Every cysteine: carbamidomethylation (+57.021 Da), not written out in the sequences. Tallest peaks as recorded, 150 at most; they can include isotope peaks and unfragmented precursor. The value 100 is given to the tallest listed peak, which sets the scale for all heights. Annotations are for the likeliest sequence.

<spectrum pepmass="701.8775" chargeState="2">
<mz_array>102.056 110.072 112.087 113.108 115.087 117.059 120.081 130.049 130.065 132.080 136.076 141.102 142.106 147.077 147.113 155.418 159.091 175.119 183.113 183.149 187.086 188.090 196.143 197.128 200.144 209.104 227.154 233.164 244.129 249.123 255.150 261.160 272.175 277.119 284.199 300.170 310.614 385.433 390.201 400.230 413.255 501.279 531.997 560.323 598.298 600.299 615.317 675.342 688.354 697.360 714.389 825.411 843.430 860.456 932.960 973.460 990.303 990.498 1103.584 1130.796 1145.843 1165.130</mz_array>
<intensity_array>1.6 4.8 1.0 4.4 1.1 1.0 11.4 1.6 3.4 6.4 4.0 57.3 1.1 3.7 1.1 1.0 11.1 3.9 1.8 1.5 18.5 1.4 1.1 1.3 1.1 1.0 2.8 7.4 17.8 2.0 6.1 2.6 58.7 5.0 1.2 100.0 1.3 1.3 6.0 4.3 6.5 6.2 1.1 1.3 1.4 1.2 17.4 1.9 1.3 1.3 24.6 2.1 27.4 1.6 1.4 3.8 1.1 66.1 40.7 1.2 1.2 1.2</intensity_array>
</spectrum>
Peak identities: y1 +Q = 147.077; y2 +P = 244.129; y3 +R = 400.230; y4 +T = 501.279; y5 +N = 615.317; y6 +V = 714.389; y7 +E = 843.430; y8 +F = 990.498; y9 +I = 1103.584; b2 +IW = 300.170; b3 +I = 413.255; b4 +F = 560.323; y1-NH3 = 130.049; y5-NH3 = 598.298; y6-NH3 = 697.360; a2 = 272.175; IF-CO internal = 233.164; FE-CO internal = 249.123; IF internal = 261.160; FE internal = 277.119; IFE internal = 390.201; Imm-E = 102.056; Imm-R-NH3 = 112.087; Imm-F = 120.081; Imm-W = 159.091
Peptide call: IWIFEVNTRPQ (confidence 99%)
PTMs: none
Chemical formula: C66H99N17O17
Bond coverage: 9 of 10
Precursor neutral mass: 1401.740 Da

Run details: Enzymatic digestion was performed using trypsin. Instrument = Q Exactive. Fragments with a clear isotope pattern were recalculated as singly charged ions.